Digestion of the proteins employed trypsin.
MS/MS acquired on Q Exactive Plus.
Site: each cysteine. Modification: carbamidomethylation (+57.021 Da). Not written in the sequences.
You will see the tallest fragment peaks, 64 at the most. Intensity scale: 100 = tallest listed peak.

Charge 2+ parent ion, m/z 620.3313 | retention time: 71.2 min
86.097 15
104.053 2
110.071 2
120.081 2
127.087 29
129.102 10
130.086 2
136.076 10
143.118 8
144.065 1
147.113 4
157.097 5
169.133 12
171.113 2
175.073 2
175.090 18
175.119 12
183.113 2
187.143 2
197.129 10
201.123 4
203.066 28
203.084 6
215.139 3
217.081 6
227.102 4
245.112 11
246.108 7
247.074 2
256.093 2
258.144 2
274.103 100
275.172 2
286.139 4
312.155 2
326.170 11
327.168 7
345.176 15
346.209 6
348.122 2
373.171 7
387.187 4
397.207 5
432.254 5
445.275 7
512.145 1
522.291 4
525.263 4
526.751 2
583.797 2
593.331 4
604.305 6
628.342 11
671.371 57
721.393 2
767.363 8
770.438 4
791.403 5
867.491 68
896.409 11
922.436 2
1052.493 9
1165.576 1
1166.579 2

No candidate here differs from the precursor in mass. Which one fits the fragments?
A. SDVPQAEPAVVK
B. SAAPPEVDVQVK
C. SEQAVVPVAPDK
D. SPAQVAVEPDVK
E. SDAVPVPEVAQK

Select E (SDAVPVPEVAQK). Matched b and y fragment ions: 2 for A, 3 for B, 2 for C, 1 for D and 10 for E.

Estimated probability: 99%
Assigned peaks:
ion	m/z
y1-H2O	129.102
y1-NH3	130.086
int AV-CO	143.118
y1	147.113
int VP-CO	169.133
int AV	171.113
a2	175.073
int VP	197.129
b2	203.066
int PE	227.102
a3	246.108
b3-H2O	256.093
y2-NH3	258.144
b3	274.103
y2	275.172
int DAV	286.139
int VPE	326.170
a4	345.176
y3	346.209
b4	373.171
int PEVA	397.207
y4	445.275
int PVPEV	522.291
int PEVAQ	525.263
int PVPEVA	593.331
y6	671.371
y7	770.438
y8	867.491